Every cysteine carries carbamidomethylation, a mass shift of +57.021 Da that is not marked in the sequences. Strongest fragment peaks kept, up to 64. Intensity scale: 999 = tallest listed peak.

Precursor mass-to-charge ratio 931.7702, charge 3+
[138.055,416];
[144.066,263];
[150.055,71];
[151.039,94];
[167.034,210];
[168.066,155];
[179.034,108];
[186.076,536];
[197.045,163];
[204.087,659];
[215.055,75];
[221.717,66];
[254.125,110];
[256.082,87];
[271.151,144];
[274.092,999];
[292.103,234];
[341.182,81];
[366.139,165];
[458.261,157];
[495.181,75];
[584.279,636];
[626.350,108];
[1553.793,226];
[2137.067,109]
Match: not identified
Precursor neutral mass: 2792.289 Da

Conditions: The sample was sourced from Equus caballus. Sample conditions: material: synovial fluid; health: osteochondrosis; extract: ProteoMiner low-abundance protein enrichment, on-bead tryptic digest. Digested with trypsin. MS used: Q Exactive.